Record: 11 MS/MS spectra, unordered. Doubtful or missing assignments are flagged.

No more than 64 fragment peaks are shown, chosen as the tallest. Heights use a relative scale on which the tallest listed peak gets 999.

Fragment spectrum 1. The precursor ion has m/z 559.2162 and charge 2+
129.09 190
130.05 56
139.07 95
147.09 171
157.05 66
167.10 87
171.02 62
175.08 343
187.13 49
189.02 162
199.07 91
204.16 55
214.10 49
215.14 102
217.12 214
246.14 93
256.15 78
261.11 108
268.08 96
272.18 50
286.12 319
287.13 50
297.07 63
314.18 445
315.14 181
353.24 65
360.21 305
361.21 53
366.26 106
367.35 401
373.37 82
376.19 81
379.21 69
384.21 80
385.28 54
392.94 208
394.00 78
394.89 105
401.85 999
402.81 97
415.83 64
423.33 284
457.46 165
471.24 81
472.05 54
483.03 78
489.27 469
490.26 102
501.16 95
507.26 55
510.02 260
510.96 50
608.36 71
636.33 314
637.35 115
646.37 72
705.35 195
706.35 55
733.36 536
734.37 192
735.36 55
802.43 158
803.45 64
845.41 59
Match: none found
Observed mass: 1116.418 Da

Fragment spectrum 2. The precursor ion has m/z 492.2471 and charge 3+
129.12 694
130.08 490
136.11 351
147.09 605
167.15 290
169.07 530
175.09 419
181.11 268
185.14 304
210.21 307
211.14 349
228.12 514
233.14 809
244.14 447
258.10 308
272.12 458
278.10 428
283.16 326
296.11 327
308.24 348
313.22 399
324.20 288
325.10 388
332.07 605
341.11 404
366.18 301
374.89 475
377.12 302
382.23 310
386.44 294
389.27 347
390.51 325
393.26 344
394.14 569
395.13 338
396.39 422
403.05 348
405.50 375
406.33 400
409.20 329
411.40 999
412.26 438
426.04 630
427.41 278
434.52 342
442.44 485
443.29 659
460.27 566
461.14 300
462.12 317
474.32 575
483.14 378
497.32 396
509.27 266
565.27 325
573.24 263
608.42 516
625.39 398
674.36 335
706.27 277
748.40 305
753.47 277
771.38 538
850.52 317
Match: VQTT[Phospho]PPPTIQGQK
Probability correct: 75%
Runners-up: VQT[Phospho]TPPPTIQGQK (25%)
Observed mass: 1473.719 Da
Interpreted peaks, taking the likeliest candidate: 129.12 y1-H2O, 147.09 y1, 228.12 b2, 332.07 y3, 386.44 y7(2+), 460.27 y4, 509.27 b5-H3PO4, 573.24 y5, 674.36 y6, 753.47 y7-H2O, 771.38 y7

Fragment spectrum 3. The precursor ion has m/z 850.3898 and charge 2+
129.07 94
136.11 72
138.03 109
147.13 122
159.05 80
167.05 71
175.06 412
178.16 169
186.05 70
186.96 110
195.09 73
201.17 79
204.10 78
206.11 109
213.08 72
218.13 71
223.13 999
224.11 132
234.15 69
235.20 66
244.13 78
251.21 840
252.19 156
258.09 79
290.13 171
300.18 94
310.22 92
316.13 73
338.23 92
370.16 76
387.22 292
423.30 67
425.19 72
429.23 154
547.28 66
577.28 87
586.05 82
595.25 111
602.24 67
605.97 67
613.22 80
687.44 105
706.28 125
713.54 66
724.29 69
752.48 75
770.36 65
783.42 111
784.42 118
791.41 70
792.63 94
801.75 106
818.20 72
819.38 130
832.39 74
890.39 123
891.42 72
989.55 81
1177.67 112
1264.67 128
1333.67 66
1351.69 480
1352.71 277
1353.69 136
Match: HLSSSTVAISYS[Phospho]PDR
Probability correct: 85%
Runners-up: HLSSSTVAIS[Phospho]YSPDR (15%)
Modifications: phosphorylation on S12
Elemental formula: C69H111N20O28P
Bonds covered: 8 of 14
Observed mass: 1698.765 Da
Interpreted peaks, taking the likeliest candidate: 136.11 immonium Y, 175.06 y1, 223.13 a2, 234.15 b2-NH3, 251.21 b2, 290.13 y2, 310.22 a3, 338.23 b3, 370.16 y3-NH3, 387.22 y3, 425.19 b4, 595.25 b6-H2O or y10(2+), 613.22 b6, 706.28 y6-H3PO4, 783.42 b8, 801.75 p-H3PO4(2+), 819.38 y7-H3PO4, 890.39 y8-H3PO4, 891.42 y8-H3PO4 isotope, 989.55 y9-H3PO4, 1177.67 y11-H3PO4, 1264.67 y12-H3PO4, 1351.69 y13-H3PO4, 1352.71 y13-H3PO4 isotope

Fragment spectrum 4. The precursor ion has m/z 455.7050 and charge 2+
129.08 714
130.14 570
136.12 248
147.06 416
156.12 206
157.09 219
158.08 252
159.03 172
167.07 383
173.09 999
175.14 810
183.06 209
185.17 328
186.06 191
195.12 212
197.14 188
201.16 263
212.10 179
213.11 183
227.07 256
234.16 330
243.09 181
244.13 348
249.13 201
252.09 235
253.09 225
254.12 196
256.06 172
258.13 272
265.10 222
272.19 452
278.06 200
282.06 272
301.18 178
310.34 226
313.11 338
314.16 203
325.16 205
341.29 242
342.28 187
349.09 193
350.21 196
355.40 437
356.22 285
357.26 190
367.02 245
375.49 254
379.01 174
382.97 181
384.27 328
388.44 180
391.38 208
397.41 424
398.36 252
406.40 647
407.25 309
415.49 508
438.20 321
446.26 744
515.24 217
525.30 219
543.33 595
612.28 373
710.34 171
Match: LSPS[Phospho]PSSR
Probability correct: 75%
Runners-up: LSPS[Phospho]SSPR (10%); something unlisted (15%)
Observed mass: 909.395 Da
Interpreted peaks, taking the likeliest candidate: 157.09 y1-H2O, 158.08 y1-NH3, 173.09 a2, 175.14 y1, 183.06 b2-H2O, 201.16 b2, 349.09 y3, 406.40 p-H3PO4(2+), 446.26 y4, 515.24 y5-H3PO4, 612.28 y6-H3PO4, 710.34 y6

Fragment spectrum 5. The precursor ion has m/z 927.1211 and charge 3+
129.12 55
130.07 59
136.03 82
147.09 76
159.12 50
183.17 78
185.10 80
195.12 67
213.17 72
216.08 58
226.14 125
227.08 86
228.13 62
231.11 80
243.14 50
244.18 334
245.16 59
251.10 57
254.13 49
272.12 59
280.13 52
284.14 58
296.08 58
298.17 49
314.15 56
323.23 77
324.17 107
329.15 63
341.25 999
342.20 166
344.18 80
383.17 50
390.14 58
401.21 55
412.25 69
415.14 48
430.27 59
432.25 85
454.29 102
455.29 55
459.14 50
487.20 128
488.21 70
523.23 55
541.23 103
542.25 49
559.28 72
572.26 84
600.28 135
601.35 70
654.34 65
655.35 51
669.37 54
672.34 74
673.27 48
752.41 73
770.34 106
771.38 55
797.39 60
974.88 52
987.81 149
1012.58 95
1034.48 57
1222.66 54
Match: ASSTT[Phospho]ELPPEYLTSPLSQQSQLPPK
Probability correct: 20%
Runners-up: ASS[Phospho]TTELPPEYLTSPLSQQSQLPPK (20%); ASSTTELPPEYLTS[Phospho]PLSQQSQLPPK (15%); ASST[Phospho]TELPPEYLTSPLSQQSQLPPK (15%); something unlisted (30%)
Observed mass: 2778.341 Da
Interpreted peaks, taking the likeliest candidate: 129.12 y1-H2O, 130.07 y1-NH3, 136.03 immonium Y, 147.09 y1, 159.12 b2, 226.14 y2-H2O, 244.18 y2, 323.23 y3-H2O, 324.17 y3-NH3, 341.25 y3, 430.27 b5-H3PO4, 454.29 y4, 559.28 b6-H3PO4, 669.37 y6, 672.34 b7-H3PO4, 770.34 b7, 771.38 b7 isotope, 797.39 y7, 1012.58 y9, 1222.66 y11

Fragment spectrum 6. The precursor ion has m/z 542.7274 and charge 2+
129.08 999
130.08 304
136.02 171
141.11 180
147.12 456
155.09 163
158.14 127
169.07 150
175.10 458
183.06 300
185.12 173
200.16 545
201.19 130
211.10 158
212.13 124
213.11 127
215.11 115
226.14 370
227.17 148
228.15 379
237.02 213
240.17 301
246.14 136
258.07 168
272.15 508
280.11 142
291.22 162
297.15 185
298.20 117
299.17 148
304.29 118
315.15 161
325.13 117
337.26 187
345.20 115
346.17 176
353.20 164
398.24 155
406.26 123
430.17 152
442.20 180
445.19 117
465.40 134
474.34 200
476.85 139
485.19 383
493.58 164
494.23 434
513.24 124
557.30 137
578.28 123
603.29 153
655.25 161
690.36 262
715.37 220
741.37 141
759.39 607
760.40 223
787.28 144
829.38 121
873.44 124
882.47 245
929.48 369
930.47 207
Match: INAMDTS[Phospho]PR
Probability correct: 85%
Runners-up: INAMDT[Phospho]SPR (10%)
Modifications: phosphorylation on S7
Elemental formula: C40H70N13O18PS
Bonds covered: 5 of 8
Observed mass: 1083.440 Da
Interpreted peaks, taking the likeliest candidate: 175.10 y1, 200.16 a2, 211.10 b2-NH3, 228.15 b2, 272.15 y2, 299.17 b3, 430.17 b4, 442.20 y4-H3PO4, 494.23 p-H3PO4(2+), 557.30 y5-H3PO4, 655.25 y5, 715.37 b7-H3PO4, 759.39 y7-H3PO4, 760.40 y7-H3PO4 isotope, 873.44 y8-H3PO4

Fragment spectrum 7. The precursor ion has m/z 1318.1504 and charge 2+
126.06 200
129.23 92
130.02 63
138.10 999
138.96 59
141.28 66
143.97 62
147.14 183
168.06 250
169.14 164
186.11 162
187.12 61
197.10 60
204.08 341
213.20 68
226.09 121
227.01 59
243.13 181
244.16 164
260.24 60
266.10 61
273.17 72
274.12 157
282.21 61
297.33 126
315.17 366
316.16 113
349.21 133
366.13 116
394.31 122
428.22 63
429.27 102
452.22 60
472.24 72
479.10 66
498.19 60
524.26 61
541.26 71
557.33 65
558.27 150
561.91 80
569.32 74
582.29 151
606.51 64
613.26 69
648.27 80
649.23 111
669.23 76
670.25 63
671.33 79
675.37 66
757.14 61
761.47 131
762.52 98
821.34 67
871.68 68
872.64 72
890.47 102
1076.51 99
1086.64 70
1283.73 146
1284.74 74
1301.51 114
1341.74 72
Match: unassigned
Observed mass: 2634.286 Da

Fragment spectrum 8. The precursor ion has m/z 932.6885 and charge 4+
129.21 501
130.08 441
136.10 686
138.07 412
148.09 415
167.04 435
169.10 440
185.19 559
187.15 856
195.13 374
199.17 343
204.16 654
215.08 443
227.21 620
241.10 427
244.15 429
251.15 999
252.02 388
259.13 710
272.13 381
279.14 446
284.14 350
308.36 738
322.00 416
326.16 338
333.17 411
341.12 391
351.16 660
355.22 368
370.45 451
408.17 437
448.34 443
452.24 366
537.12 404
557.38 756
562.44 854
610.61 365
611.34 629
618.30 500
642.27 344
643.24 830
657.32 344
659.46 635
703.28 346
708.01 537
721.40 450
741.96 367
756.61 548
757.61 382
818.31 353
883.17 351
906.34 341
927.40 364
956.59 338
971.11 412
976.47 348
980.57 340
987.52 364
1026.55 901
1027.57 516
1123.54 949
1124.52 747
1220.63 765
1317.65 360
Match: no reliable match
Observed mass: 3726.725 Da

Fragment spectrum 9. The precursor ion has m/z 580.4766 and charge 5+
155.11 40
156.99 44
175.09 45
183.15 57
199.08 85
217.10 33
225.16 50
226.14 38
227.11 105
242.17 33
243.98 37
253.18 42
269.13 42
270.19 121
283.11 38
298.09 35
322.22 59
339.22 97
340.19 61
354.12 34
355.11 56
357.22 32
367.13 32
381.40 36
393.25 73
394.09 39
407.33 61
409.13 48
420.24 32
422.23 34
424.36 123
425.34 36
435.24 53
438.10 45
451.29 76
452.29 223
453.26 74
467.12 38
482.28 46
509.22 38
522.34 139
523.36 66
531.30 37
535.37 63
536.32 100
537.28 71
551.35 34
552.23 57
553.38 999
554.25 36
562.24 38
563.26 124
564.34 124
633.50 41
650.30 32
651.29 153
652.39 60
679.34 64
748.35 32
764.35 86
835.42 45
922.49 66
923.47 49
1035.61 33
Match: RLS[Phospho]LESEGANEGATAAPELSALEEAFR
Probability correct: 70%
Runners-up: RLSLESEGANEGAT[Phospho]AAPELSALEEAFR (15%); RLSLES[Phospho]EGANEGATAAPELSALEEAFR (10%)
Observed mass: 2897.347 Da
Interpreted peaks, taking the likeliest candidate: 175.09 y1, 227.11 b4-H3PO4(2+), 242.17 a2, 253.18 b2-NH3, 270.19 b2, 322.22 y2, 339.22 b3-H3PO4, 393.25 y3, 452.29 b4-H3PO4, 453.26 b4-H3PO4 isotope, 522.34 y4 or a4, 651.29 y5, 652.39 y5 isotope, 679.34 b5, 764.35 y6, 835.42 y7, 922.49 y8, 1035.61 y9

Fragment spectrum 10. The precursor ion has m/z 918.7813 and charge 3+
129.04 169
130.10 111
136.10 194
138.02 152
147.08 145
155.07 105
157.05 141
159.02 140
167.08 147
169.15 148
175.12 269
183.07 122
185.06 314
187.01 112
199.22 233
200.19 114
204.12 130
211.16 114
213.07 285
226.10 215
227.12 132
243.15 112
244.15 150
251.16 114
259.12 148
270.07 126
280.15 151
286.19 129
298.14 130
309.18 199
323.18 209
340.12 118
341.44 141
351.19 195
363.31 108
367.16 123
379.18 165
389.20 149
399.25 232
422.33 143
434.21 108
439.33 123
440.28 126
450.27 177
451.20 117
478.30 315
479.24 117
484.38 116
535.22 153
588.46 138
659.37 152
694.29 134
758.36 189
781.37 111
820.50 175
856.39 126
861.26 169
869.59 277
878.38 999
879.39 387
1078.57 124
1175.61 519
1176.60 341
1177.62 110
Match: unassigned
Observed mass: 2753.322 Da

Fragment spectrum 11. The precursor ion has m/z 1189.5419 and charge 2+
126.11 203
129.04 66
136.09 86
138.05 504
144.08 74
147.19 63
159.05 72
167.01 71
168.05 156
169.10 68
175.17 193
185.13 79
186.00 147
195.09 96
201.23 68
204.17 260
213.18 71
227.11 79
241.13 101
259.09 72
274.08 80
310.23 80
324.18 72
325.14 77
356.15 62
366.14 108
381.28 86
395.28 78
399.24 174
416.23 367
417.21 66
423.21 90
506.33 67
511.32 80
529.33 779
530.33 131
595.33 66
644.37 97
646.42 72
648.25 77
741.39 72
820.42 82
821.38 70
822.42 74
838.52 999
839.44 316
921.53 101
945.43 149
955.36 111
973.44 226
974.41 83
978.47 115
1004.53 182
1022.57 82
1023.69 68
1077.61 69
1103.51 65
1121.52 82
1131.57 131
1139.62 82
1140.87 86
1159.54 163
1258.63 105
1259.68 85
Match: unknown
Observed mass: 2377.069 Da

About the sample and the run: The sample was sourced from Mus musculus. The peptides were measured on Orbitrap Fusion Lumos. Expect fragment mass errors of up to 0.5 m/z.